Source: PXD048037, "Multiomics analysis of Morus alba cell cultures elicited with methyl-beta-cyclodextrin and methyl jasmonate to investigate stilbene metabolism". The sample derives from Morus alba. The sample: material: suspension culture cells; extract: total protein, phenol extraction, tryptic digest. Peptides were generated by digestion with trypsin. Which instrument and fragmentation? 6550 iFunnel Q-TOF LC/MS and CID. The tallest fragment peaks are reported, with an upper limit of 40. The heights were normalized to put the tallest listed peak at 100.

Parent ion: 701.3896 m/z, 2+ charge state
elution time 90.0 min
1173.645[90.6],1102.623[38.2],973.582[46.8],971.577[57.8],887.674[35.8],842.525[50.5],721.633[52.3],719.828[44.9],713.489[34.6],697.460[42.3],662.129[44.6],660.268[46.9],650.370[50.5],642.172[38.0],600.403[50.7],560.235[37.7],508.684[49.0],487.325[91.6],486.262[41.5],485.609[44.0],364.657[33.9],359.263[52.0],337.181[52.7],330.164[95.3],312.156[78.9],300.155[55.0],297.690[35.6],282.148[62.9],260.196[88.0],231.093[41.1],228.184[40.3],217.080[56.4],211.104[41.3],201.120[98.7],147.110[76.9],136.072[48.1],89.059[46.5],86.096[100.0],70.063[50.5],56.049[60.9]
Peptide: EVAMEELLQVIK (0.99)
PTMs: none
Chemical formula: C62H108N14O20S
Precursor error: +4.4 ppm
Backbone bonds with an ion: 10 of 11
Neutral mass: 1400.765 Da
Order taken from the database: E1-V2
Peak assignments: 147.110 is y1 | 260.196 is y2 | 359.263 is y3 | 487.325 is y4 | 600.403 is y5 | 713.489 is y6 | 842.525 is y7 | 971.577 is y8 | 1102.623 is y9 | 1173.645 is y10 | 300.155 is b3 | 560.235 is b5 | 211.104 is b2-H2O | 282.148 is b3-H2O | 201.120 is a2 | 86.096 is immonium L/I